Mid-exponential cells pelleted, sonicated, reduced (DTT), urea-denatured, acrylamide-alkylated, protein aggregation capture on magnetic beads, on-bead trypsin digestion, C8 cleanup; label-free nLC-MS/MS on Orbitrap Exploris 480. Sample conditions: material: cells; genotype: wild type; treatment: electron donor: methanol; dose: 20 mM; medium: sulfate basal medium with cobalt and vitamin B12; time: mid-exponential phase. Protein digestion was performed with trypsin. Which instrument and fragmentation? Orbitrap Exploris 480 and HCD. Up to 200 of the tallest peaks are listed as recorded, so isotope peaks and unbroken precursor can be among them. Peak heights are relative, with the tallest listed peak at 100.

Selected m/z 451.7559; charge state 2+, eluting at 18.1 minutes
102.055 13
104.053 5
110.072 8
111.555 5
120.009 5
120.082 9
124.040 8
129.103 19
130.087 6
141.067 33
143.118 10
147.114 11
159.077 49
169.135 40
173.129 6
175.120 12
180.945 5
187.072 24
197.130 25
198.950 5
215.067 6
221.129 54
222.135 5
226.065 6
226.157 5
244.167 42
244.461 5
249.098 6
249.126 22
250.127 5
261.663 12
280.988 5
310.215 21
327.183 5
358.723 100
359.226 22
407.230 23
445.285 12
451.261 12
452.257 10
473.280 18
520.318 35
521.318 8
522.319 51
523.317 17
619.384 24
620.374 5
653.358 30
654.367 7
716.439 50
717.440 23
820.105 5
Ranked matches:
1) GEPVLYPK | 99%
Modifications: none; Calculated monoisotopic mass: 901.4909 Da; Precursor mass error: +7.0 ppm; Intensity explained: 59%; Order not fixed by the main ion series: G1-E2
Peak annotations: 147.11 (y_1+), 244.17 (y_2+), 407.23 (y_3+), 520.32 (y_4+), 619.38 (y_5+), 716.44 (y_6+), 358.72 (y_6++), 187.07 (b_2+), 129.10 (y_1-H2O+), 130.09 (y_1-NH3+), 226.16 (y_2-H2O+), 159.08 (a_2+), 169.14 (int PV-CO), 197.13 (int PV), 310.22 (int PVL), 473.28 (int PVLY), 102.06 (imm. E), 359.23 (y_6++ isotope), 521.32 (y_4+ isotope), 717.44 (y_6+ isotope)